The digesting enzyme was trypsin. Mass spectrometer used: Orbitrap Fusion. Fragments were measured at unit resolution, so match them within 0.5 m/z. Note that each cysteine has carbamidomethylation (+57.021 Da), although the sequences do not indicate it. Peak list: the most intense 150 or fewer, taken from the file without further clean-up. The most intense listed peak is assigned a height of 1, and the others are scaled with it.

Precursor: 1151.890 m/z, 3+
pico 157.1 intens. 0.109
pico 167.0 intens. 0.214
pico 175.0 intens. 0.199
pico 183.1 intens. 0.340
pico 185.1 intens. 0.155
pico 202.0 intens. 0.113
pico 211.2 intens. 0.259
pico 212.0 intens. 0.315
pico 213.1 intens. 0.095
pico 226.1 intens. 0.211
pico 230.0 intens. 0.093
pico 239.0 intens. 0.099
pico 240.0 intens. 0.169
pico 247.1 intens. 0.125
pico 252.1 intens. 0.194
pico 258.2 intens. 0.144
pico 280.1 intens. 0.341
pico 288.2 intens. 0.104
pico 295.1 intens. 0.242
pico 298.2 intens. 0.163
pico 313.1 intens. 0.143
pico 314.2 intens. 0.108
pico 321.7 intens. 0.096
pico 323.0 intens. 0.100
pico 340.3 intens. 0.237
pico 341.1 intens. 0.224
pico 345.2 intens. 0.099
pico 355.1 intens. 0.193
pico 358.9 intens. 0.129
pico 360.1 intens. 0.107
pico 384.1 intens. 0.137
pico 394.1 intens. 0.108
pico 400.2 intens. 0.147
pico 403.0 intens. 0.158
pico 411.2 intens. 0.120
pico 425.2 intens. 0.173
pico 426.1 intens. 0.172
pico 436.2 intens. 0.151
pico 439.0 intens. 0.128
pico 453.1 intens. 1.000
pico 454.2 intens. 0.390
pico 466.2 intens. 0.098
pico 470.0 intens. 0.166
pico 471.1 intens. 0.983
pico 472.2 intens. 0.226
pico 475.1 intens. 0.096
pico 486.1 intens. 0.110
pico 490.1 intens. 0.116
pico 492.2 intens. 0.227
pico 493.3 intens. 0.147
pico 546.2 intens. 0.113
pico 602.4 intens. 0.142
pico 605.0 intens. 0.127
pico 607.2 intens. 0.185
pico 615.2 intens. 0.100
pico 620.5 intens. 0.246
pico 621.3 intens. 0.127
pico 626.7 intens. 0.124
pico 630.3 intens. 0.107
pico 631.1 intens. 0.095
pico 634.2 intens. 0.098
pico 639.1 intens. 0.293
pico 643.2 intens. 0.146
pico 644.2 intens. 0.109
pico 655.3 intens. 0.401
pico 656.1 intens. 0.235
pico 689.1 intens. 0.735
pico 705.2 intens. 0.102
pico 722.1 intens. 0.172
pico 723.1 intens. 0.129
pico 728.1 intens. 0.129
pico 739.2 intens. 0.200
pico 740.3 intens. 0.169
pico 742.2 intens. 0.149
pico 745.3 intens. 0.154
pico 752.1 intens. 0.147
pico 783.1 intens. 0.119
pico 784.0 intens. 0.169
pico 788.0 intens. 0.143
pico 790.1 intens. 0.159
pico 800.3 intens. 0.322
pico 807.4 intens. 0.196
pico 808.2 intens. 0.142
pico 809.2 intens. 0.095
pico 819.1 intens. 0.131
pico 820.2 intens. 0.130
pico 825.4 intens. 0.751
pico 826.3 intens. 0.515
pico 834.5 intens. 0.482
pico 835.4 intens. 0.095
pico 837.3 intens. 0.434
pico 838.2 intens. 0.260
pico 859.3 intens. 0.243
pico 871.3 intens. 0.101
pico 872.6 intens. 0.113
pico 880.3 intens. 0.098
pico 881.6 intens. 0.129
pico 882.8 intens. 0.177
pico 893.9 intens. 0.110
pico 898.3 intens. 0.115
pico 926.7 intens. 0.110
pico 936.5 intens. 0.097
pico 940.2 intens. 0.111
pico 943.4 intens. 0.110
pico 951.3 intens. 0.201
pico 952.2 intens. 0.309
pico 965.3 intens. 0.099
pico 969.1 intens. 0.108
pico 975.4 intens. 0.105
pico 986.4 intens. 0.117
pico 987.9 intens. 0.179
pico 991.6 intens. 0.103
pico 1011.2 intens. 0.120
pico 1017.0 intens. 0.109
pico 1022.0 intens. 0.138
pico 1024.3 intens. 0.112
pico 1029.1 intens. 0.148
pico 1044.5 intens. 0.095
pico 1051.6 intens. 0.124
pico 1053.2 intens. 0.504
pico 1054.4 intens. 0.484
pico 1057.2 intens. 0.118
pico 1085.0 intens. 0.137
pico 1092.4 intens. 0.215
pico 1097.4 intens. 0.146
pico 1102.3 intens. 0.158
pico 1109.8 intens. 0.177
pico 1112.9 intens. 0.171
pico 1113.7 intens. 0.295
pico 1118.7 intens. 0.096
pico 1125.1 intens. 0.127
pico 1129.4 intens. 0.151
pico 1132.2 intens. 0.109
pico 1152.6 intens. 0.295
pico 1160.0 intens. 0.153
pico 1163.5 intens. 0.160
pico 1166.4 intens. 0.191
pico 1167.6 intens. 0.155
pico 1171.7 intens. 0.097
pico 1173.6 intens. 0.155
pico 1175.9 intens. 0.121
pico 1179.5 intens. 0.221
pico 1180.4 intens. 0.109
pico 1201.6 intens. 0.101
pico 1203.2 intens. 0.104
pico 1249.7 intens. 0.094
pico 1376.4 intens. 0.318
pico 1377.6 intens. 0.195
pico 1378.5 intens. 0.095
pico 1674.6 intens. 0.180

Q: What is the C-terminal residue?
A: Arginine, i.e. R.

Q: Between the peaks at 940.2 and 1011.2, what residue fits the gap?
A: That is a gap of 71.0, so it matches alanine (A) (residue mass 71.0).

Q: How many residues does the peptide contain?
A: It contains 32 residues.

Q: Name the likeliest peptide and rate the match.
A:
1. SPQSAPAWDANNAQQTLPSIPLITDDDDFGLR: 99%

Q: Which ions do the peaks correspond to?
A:
453.1	b5-H2O+
471.1	b5+
825.4	b8+ or b16-H2O++
689.1	y12++
1053.2	y9+
834.5	b16++
837.3	y7+
454.2	b5-H2O+ isotope
1376.4	y12+
952.2	y8+
639.1	b7+
838.2	y7+ isotope
492.2	y4+
472.2	b5+ isotope
175.0	y1+
1377.6	y12+ isotope
1166.4	y10+
607.2	y5+
722.1	y6+
1167.6	y10+ isotope
313.1	b3+
1011.2	b10+
940.2	b9+
893.9	y16++
288.2	y2+
345.2	y3+

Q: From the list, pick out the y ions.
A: y1, y2, y3, y4, y5, y6, y7, y8, y9, y10, y12 and y16.

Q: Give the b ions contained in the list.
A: b3, b5, b7, b9, b10 and b16.

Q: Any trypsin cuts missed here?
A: Count: 0.